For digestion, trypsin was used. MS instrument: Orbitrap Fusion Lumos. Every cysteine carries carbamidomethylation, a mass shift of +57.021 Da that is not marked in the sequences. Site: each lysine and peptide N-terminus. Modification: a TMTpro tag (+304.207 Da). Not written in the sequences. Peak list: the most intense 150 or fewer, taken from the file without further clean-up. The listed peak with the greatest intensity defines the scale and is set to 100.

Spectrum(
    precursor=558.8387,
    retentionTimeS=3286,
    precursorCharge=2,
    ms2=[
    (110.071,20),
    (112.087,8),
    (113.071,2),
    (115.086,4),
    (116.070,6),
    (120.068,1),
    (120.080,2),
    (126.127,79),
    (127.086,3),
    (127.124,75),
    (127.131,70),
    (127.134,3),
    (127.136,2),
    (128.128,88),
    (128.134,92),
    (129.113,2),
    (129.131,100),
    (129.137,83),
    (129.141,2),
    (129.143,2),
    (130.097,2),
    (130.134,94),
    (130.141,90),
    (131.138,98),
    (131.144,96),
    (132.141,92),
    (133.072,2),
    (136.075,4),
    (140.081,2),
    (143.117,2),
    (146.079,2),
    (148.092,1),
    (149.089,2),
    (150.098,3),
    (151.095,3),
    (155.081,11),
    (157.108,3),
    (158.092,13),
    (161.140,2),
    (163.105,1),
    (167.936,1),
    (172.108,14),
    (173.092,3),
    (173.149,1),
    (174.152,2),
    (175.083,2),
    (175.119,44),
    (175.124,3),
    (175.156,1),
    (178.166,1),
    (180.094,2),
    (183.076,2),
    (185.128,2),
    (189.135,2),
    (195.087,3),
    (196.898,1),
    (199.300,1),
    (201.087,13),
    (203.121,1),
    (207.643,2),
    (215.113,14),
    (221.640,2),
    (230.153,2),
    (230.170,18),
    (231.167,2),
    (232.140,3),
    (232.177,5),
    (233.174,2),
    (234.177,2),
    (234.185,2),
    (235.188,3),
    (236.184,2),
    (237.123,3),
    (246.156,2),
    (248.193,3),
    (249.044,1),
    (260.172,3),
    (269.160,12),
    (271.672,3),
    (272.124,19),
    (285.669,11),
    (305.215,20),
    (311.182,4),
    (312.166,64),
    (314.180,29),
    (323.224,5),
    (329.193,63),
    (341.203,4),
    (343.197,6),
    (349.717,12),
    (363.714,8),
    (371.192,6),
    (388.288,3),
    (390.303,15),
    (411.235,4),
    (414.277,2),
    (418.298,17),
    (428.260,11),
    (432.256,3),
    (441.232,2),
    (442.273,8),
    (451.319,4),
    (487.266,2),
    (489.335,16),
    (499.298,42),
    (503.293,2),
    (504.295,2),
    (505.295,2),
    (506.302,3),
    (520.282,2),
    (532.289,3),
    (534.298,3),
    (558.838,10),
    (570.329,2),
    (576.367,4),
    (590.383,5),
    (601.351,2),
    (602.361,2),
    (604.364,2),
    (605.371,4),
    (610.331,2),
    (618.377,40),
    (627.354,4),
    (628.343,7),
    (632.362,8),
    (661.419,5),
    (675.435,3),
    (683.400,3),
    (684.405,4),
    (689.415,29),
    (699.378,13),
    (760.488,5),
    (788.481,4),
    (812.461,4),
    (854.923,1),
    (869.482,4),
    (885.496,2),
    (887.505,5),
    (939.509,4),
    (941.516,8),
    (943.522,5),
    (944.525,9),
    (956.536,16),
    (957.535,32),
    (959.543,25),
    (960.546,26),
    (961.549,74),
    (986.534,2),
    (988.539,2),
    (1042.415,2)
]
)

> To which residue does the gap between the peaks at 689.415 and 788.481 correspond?
The two peaks differ by 99.066; this matches valine (V), residue mass 99.068.

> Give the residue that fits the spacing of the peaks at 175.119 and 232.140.
The peaks are 57.021 apart, matching glycine (G) with residue mass 57.021.

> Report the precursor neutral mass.
Result 1115.663 Da; calc: (m/z − 1.00728) × 2.

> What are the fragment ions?
imm(R-NH3) = 112.087, reporter ion = 126.127, int(PG-CO) = 127.086, reporter ion = 127.124, reporter ion = 127.131, reporter ion = 127.134, reporter ion = 127.136, reporter ion = 128.128, reporter ion = 128.134, imm(R) = 129.113, reporter ion = 129.131, reporter ion = 129.137, reporter ion = 129.141, reporter ion = 129.143, reporter ion = 130.134, reporter ion = 130.141, reporter ion = 131.138, reporter ion = 131.144, reporter ion = 132.141, int(PG) = 155.081, y1-H2O = 157.108, y1-NH3 = 158.092, int(AE-CO) = 173.092, y1 = 175.119, int(AE-H2O) = 183.076, int(AE) = 201.087, y2-NH3 = 215.113, y2 = 232.140, int(AEA) = 272.124, tag ion = 305.215, y3-H2O = 311.182, y3-NH3 = 312.166, y3 = 329.193, int(AEAV) = 371.192, a1 = 390.303, y4-NH3 = 411.235, b1 = 418.298, y4 = 428.260, b2 = 489.335, y5 = 499.298, p^2+ = 558.838, a3 = 590.383, y6-H2O = 610.331, b3 = 618.377, y6 = 628.343, a4 = 661.419, b4 = 689.415, y7 = 699.378, a5 = 760.488, b5 = 788.481

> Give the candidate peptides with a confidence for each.
IAEAVPGR
How sure: 99%
Other possibilities: n/a

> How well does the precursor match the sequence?
A theoretical m/z of 558.8385 puts the error at +0.4 ppm.

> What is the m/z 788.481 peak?
The peak at m/z 788.481 belongs to b5, i.e. the first 5 residues (IAEAV), charge 1+.

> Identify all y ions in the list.
y1, y2, y3, y4, y5, y6 and y7.

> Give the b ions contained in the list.
b1, b2, b3, b4 and b5.